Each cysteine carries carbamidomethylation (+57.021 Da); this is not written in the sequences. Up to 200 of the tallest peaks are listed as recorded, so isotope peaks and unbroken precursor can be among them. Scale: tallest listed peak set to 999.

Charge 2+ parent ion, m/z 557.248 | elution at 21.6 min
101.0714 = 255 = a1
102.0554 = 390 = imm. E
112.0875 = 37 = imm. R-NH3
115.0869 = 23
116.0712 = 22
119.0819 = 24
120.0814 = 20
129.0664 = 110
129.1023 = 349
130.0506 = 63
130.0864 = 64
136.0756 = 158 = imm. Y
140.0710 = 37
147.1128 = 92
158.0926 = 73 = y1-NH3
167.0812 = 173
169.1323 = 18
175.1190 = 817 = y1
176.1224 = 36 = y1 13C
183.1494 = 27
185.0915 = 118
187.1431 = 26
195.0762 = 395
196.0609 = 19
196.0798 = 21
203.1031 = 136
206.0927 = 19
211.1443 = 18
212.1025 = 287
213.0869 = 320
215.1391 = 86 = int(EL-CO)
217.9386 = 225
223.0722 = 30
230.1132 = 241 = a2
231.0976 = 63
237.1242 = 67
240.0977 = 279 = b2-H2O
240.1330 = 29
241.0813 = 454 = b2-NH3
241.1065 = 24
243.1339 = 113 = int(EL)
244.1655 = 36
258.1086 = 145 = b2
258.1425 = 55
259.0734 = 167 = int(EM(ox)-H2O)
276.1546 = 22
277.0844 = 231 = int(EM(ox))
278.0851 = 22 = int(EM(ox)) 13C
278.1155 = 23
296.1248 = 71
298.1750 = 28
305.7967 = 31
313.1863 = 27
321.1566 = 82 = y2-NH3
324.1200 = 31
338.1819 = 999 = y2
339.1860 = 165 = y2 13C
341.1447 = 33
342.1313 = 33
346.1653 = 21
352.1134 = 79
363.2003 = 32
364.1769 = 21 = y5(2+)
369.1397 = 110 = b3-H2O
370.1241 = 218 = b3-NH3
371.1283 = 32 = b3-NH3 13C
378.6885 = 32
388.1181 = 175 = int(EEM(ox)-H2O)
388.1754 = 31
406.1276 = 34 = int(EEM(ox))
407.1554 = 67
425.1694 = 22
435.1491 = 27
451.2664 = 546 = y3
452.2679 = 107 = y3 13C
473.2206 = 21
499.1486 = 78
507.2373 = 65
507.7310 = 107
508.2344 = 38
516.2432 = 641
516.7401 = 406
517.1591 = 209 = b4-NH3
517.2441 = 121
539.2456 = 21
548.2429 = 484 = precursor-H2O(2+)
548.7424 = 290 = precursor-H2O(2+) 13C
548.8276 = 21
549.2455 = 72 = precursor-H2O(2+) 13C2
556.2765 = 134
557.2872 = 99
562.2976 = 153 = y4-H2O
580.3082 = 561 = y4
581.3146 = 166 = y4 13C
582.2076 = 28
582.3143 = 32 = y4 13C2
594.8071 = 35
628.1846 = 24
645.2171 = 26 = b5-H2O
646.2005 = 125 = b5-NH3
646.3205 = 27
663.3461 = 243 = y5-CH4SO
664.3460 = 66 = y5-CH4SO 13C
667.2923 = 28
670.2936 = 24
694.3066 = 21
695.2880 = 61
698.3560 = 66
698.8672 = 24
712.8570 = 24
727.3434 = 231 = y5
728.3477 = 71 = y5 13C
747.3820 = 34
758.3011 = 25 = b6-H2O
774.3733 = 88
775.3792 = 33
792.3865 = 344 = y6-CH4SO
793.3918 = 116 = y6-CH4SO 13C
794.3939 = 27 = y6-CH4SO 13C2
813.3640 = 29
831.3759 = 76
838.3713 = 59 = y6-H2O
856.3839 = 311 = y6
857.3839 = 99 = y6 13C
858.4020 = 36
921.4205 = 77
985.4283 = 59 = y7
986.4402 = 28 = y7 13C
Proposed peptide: QEEM(ox)ELYR (99%)
PTMs: oxidation on M4
Formula: C46H72N12O18S
Calculated mass: 1112.4808 Da
Matched intensity: 62%
Bonds covered: 7 of 7
Protein: Apolipoprotein A-I (APOA1, P02647)
Position in protein: 133-140
Taxon: Homo sapiens
Specificity: one end was not made by the enzyme

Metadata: The specimen is from Homo sapiens. Experimental condition: material: HDL from plasma; clinical group: healthy control (potential kidney donor). Digestion of the proteins employed trypsin. Which instrument? Q Exactive.